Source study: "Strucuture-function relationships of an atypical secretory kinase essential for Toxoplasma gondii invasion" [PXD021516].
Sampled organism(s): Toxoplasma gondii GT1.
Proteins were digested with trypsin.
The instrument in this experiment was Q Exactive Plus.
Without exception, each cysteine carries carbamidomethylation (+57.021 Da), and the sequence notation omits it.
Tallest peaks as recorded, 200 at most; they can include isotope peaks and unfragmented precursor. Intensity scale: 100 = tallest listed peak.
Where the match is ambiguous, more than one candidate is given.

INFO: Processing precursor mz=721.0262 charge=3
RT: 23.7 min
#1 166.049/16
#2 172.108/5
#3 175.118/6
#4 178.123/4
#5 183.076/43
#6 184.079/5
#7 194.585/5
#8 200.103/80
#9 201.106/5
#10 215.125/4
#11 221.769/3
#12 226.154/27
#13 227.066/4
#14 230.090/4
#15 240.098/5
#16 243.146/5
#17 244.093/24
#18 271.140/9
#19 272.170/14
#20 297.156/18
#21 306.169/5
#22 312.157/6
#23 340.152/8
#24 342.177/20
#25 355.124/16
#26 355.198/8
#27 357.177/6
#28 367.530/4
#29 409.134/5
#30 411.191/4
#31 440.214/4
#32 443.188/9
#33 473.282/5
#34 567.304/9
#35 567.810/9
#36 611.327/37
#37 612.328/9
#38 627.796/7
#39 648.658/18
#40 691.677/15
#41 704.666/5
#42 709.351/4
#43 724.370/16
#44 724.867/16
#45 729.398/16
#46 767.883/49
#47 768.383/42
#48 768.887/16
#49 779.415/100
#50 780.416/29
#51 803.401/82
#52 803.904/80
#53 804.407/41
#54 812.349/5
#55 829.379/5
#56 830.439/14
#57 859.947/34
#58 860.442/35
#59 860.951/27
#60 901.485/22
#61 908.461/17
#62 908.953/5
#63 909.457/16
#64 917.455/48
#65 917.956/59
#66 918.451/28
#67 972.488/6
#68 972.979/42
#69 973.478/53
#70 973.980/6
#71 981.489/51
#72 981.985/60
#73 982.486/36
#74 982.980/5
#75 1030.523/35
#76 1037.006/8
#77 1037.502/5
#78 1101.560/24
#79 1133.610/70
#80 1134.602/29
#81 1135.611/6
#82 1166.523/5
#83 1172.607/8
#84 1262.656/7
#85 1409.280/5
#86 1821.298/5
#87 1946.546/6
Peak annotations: 779.415 [y7+]; 803.401 [y15++]; 200.103 [b2+]; 803.904 [y15++ isotope]; 1133.610 [y10+]; 981.985 [y18++ isotope]; 917.956 [y17++ isotope]; 973.478 [y18-NH3++ isotope]; 981.489 [y18++]; 767.883 [y14++]; 917.455 [y17++]; 183.076 [b2-NH3+]; 972.979 [y18-NH3++]; 768.383 [y14++ isotope]; 804.407 [y15++ 2nd isotope]; 611.327 [y5+]; 982.486 [y18++ 2nd isotope]; 860.442 [y16++ isotope]; 859.947 [y16++]; 780.416 [y7+ isotope]; 918.451 [y17++ 2nd isotope]; 226.154 [internal PK]; 244.093 [internal QD]; 297.156 [internal APQ]; 908.461 [y8+]; 724.867 [y13++ isotope]; 768.887 [y14++ 2nd isotope]; 724.370 [y13++]; 909.457 [y8+ isotope]; 272.170 [y2+]; 567.304 [y10++]; 443.188 [b4+]; 612.328 [y5+ isotope]; 567.810 [y10++ isotope]; 355.198 [internal EPK]; 1037.006 [y19-NH3++]; 1262.656 [y11+]; 973.980 [y18-NH3++ 2nd isotope]; 175.118 [y1+]; 972.488 [y18-H2O++]; 357.177 [internal QDI]; 201.106 [b2+ isotope]; 184.079 [b2-NH3+ isotope]; 982.980 [y18++ 3rd isotope]; 306.169 [y5++]; 172.108 [a2+]; 1037.502 [y19-NH3++ isotope]
Putative IDs: {"AQQDIASGQEPKEPAPQNPR": "secure, 99%"}
Mods: none; Chemical formula: C90H145N29O33; Species: Toxoplasma gondii; Order taken from the database: A1-Q2, G8-Q9, P11-K12, P14-A15, P16-N18
Probably mixed in: AGAAAAEATQQGLQR, charge 2, m/z 721.87; its peaks: 271.140 [b4+]; 342.177 [b5+]; 473.282 [y4+]; 729.398 [y6+]; 901.485 [y8+]; 1030.523 [y9+]; 1101.560 [y10+]; 1172.607 [y11+]